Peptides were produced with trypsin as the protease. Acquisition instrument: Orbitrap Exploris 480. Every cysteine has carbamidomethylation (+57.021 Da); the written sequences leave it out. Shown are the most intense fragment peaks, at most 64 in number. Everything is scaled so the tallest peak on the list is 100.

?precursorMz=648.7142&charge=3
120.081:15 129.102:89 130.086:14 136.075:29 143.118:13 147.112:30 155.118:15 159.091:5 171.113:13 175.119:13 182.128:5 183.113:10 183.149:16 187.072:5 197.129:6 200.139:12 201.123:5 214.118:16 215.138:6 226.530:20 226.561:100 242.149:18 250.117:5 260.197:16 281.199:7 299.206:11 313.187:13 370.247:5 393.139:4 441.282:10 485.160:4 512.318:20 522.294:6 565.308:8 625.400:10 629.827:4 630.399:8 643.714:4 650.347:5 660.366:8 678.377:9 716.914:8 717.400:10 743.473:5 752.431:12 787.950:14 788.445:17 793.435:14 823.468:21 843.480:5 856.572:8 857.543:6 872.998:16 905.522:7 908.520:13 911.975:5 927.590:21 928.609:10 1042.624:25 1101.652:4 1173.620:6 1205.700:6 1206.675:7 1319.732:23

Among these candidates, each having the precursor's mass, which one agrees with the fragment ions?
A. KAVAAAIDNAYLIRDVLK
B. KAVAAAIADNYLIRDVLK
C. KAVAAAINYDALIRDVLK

C - KAVAAAINYDALIRDVLK. b and y ions with a match: 20 for A, 20 for B and 23 for C.

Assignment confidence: very high
Marked peaks:
y1-H2O+: 129.102
y1-NH3+: 130.086
imm. Y: 136.075
int. AV-CO: 143.118
y1+: 147.112
int. AV: 171.113
b2-H2O+: 182.128
b2-NH3+: 183.113
int. DA: 187.072
b2+: 200.139
int. AAA: 214.118
int. AVA: 242.149
y2+: 260.197
b3-H2O+: 281.199
b3+: 299.206
int. AVAA: 313.187
b4+: 370.247
int. NYD: 393.139
b5+: 441.282
b6+: 512.318
b7+: 625.400
y5+: 630.399
y11++: 660.366
y12++: 716.914
y6+: 743.473
y13++: 752.431
y14++: 787.950
y14++ isotope: 788.445
b15++: 793.435
y15++: 823.468
y7+: 856.572
y16++: 872.998
y17++: 908.520
y8+: 927.590
y9+: 1042.624
y10+: 1205.700
y11+: 1319.732